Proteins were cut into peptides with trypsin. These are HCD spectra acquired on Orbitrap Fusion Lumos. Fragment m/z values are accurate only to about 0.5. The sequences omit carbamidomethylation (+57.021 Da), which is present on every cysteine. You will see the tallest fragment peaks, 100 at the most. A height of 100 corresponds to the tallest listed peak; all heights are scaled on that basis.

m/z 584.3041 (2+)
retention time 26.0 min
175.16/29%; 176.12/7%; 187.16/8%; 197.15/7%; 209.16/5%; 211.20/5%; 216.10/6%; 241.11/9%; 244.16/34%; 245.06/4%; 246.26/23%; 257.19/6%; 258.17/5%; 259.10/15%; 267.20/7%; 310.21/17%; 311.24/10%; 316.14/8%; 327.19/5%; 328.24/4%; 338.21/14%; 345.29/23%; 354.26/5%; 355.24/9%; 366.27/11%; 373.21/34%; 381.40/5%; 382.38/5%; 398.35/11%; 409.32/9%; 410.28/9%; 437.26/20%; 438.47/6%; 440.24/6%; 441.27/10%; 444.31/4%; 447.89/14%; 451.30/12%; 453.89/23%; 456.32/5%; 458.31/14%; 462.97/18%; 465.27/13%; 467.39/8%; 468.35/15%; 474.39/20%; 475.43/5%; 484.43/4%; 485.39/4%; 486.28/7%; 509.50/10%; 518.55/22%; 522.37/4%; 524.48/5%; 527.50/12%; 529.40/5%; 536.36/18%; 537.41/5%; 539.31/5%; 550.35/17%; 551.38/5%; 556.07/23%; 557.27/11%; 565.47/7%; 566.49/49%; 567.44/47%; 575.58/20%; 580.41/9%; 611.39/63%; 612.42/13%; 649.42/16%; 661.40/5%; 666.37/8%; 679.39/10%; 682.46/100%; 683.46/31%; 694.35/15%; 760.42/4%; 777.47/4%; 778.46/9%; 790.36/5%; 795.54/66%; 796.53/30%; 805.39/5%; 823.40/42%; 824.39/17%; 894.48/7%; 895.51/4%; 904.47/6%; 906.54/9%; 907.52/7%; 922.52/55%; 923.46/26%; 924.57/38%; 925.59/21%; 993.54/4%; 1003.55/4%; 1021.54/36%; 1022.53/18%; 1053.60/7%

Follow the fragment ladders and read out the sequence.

The precursor ion at m/z 584.3041 carries charge 2+, so its neutral mass is 1166.594 Da.

Beginning at water plus a proton (19.018), read the y ions from the C-terminus:
y2 246.26: +227.24 = possibly A + R, or K/Q + V, or L/I + N
y3 345.29: +99.03 = V
y4 474.39: +129.10 = E
y5 611.39: +137.00 = H
y6 682.46: +71.07 = A
y7 795.54: +113.08 = L/I
y8 924.57: +129.03 = E
y9 1053.60: +129.03 = E
Step from the final y ion to the whole peptide (MH+): 114.00 = a mass that would fit N, or G + G

b series | from N-terminus | start H+ (1.007):
b ion 244.16: +243.15 = possibly D + K/Q, or E + N, or G + W, or R + S
b ion 373.21: +129.05 = E
b ion 486.28: +113.07 = L/I
b ion 694.35: +208.07 = possibly A + H
b ion 823.40: +129.05 = E
b ion 922.52: +99.12 = V
b ion 1021.54: +99.02 = V
Remaining mass between the last b ion and MH+ - H2O: 128.05 = K/Q

The steps fix <114.00>EELAHEVV(K/Q), where a mass stands for residues that they leave open. Any L could be I.

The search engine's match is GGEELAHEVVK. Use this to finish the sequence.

Gap 114.00 -> GG (114.043)
Calculated mass 1166.593 Da; observed 1166.594 Da.

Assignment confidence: 99%
Explained peaks: 216.10 = a3; 244.16 = b3; 246.26 = y2; 345.29 = y3; 355.24 = b4-18; 373.21 = b4; 398.35 = y7^2; 456.32 = y4-18; 458.31 = a5; 462.97 = y8^2; 468.35 = b5-18; 474.39 = y4; 475.43 = y4 iso1; 486.28 = b5; 527.50 = y9^2; 539.31 = b6-18; 556.07 = y10^2; 575.58 = prec-18^2; 611.39 = y5; 612.42 = y5 iso1; 666.37 = a7; 682.46 = y6; 683.46 = y6 iso1; 694.35 = b7; 777.47 = y7-18; 778.46 = y7-17; 795.54 = y7; 796.53 = y7 iso1; 805.39 = b8-18; 823.40 = b8; 824.39 = b8 iso1; 894.48 = a9; 904.47 = b9-18; 906.54 = y8-18; 922.52 = b9; 923.46 = b9 iso1; 924.57 = y8; 925.59 = y8 iso1; 993.54 = a10; 1003.55 = b10-18; 1021.54 = b10; 1022.53 = b10 iso1; 1053.60 = y9